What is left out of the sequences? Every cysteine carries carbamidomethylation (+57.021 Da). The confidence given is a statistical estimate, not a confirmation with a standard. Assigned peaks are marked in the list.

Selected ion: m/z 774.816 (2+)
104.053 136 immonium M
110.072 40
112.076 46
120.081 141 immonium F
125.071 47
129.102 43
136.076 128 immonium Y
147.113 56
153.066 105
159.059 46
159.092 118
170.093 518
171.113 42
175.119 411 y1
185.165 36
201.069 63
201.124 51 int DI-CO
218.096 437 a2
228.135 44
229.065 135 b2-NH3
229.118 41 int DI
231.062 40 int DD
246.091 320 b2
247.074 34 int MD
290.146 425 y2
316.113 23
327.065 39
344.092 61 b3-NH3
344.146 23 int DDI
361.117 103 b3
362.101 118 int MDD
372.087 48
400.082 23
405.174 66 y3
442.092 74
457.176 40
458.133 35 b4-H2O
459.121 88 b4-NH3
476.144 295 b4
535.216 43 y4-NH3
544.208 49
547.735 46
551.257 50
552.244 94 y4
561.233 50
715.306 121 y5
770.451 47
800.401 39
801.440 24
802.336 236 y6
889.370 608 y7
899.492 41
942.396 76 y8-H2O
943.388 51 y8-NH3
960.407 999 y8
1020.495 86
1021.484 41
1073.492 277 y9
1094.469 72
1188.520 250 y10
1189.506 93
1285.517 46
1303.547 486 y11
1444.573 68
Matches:
1. NMDDIASSYFDDR (confidence 0.99)
Molecular formula: C64H93N17O26S
Cleavages seen: 11 of 12
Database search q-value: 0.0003
Species: Bacillus amyloliquefaciens
Neutral mass: 1547.617 Da
Residues the ladder does not order: N1-M2

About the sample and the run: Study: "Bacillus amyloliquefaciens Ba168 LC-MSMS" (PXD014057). Biological source: Bacillus amyloliquefaciens. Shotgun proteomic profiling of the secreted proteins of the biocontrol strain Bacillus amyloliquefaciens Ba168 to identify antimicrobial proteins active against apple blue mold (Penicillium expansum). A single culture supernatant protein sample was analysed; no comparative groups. The sample: strain: Ba168 (CGMCC 6462); material: culture supernatant proteins; medium: inorganic nitrogen medium (glucose, ammonium sulfate); time: 72 h; extract: ammonium sulfate precipitate, tryptic digest. Digestion of the proteins employed trypsin. The mass spectrometer used for acquisition was Q Exactive.